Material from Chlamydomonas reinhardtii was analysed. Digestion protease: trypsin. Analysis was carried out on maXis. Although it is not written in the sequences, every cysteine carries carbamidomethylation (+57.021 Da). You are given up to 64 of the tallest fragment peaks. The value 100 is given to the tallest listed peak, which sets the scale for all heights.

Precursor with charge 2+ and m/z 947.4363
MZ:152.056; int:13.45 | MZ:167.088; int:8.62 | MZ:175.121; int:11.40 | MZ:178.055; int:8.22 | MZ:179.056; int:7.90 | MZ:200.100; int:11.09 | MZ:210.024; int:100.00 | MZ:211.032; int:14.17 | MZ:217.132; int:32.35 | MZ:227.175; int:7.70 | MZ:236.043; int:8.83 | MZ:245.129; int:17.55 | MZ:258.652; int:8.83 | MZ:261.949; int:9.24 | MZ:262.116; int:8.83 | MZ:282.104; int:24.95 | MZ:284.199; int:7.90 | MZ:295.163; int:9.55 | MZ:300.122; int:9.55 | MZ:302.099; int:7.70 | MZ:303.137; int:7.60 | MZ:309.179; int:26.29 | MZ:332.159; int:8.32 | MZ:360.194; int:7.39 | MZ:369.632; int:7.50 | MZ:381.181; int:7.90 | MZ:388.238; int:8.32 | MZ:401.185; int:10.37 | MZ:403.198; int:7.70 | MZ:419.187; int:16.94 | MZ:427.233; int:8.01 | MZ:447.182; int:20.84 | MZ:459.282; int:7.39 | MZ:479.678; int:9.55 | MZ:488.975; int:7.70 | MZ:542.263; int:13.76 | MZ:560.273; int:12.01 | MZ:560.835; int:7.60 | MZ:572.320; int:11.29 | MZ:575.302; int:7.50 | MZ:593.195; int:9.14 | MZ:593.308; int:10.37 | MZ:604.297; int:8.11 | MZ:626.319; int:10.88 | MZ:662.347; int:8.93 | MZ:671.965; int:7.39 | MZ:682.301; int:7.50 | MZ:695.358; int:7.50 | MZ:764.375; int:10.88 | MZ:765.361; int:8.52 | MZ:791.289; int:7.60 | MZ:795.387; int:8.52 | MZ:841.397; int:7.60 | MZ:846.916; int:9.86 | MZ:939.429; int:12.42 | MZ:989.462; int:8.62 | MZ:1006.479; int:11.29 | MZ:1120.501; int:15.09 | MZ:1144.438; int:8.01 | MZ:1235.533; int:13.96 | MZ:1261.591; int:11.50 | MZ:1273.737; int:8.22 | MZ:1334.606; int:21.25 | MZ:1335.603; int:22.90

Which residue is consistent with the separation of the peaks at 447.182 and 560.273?
The observed gap, 113.091, agrees with the residue mass of leucine or isoleucine (L/I), 113.084.

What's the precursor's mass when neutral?
1892.858 Da, the result of (m/z minus 1.00728) times 2.

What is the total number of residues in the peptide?
18 amino acid residues.

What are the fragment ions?
175.12: y1+; 593.31: y5+; 764.38: y8+; 1006.48: y10+; 1120.50: y11+; 1235.53: y12+; 1334.61: y13+; 300.12: b3+; 447.18: b4+; 560.27: b5+; 575.30: y5-H2O+; 989.46: y10-NH3+; 282.10: b3-H2O+; 542.26: b5-H2O+; 332.16: int(SPF); 1335.60: y13+ 13C

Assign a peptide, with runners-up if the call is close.
DSPFIVDNNQGGGFVGDR
Conf.: 0.99

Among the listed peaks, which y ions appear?
y1, y5, y8, y10, y11, y12 and y13.

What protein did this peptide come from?
Phosphofructokinase domain-containing protein (CHLRE_06g262900v5, A8HX70), residues 101 to 118.